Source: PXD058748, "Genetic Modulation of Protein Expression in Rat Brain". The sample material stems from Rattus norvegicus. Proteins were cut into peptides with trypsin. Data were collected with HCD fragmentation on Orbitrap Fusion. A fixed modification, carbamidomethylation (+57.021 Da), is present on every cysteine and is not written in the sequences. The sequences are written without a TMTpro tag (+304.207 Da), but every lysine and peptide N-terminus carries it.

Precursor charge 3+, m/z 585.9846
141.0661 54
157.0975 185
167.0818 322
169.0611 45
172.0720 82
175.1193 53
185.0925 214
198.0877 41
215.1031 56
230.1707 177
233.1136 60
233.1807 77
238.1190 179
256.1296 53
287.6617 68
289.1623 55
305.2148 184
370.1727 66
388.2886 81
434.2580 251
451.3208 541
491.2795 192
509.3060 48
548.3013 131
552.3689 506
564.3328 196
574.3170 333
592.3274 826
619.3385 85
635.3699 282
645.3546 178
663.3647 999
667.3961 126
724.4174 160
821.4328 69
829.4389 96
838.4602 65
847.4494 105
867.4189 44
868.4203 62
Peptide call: EGTAPSANGDTK (99%)
Modified residues: only the fixed ones; Chemical formula: C61[13C]14H124N16[15N]4O27; Calculated monoisotopic mass: 1754.9296 Da; Precursor mass error: +1.4 ppm; Intensity explained: 85%; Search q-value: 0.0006; Protein: High mobility group nucleosome-binding domain-containing protein 3 (Hmgn3, Q66H40); Residues: 73-84; Neutral mass: 1754.932 Da
Identified fragments:
141.0661 54 none
157.0975 185 internal PS-CO
167.0818 322 internal PS-H2O
169.0611 45 none
172.0720 82 internal NG
175.1193 53 none
185.0925 214 internal PS
198.0877 41 none
215.1031 56 none
230.1707 177 none
233.1136 60 none
233.1807 77 none
238.1190 179 internal APS-H2O
256.1296 53 internal APS
287.6617 68 none
289.1623 55 none
305.2148 184 whole tag
370.1727 66 internal PSAN
388.2886 81 none
434.2580 251 b1+
451.3208 541 y1+
491.2795 192 b2+
509.3060 48 none
548.3013 131 none
552.3689 506 y2+
564.3328 196 a3+
574.3170 333 b3-H2O+
592.3274 826 b3+
619.3385 85 none
635.3699 282 a4+
645.3546 178 b4-H2O+
663.3647 999 b4+
667.3961 126 y3+
724.4174 160 y4+
821.4328 69 y5-NH3+
829.4389 96 b6-H2O+
838.4602 65 y5+
847.4494 105 b6+
867.4189 44 none
868.4203 62 none